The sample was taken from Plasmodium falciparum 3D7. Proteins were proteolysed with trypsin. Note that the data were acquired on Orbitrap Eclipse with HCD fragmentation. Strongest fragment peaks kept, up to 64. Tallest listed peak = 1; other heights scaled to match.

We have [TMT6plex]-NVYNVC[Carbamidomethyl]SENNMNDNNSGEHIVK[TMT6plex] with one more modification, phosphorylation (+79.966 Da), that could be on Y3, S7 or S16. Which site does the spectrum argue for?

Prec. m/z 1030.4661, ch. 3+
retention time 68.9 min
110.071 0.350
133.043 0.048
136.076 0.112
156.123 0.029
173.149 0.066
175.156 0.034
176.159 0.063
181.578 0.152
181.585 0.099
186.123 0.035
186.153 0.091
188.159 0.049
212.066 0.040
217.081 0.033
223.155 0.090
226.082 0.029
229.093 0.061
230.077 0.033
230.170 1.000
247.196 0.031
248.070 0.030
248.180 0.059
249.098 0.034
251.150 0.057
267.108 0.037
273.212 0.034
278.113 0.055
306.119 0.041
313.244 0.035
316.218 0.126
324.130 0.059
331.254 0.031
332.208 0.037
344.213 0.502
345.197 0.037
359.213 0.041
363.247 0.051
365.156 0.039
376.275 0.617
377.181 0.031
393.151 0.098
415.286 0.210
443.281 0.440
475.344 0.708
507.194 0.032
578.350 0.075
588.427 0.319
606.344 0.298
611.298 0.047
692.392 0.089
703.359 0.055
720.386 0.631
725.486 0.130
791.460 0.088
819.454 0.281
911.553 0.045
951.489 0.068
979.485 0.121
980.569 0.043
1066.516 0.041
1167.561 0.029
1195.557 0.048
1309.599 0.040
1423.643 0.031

The modification lies on S16, hence [TMT6plex]-NVYNVC[Carbamidomethyl]SENNMNDNNS[Phospho]GEHIVK[TMT6plex]. A fit to b7+ at 1066.516, b8+ at 1195.557 and b9+ at 1309.599 is obtained with S16 and not with S7. b3+ at 606.344, b4+ at 720.386 and b5+ at 819.454 will fit S16 but will not fit Y3.

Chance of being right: 0.99
Fragment matches: 110.071 is imm(H) | 133.043 is imm(C(cam)) | 136.076 is imm(Y) | 217.081 is internal-SE | 223.155 is internal-HI-CO | 229.093 is internal-NN | 230.077 is internal-ND | 230.170 is intact tag | 248.070 is internal-C[Carbamidomethyl]S | 249.098 is internal-EH-H2O | 251.150 is internal-HI | 267.108 is internal-EH | 278.113 is internal-YN | 306.119 is internal-GEH-H2O | 316.218 is a1+ | 324.130 is internal-GEH | 344.213 is b1+ | 363.247 is y4++ | 376.275 is y1+ | 377.181 is internal-VYN | 415.286 is a2+ | 443.281 is b2+ | 475.344 is y2+ | 578.350 is a3+ | 588.427 is y3+ | 606.344 is b3+ | 692.392 is a4+ | 703.359 is b4-NH3+ | 720.386 is b4+ | 725.486 is y4+ | 791.460 is a5+ | 819.454 is b5+ | 911.553 is y6+ | 951.489 is a6+ | 979.485 is b6+ | 980.569 is y7-H3PO4+ | 1066.516 is b7+ | 1167.561 is a8+ | 1195.557 is b8+ | 1309.599 is b9+ | 1423.643 is b10+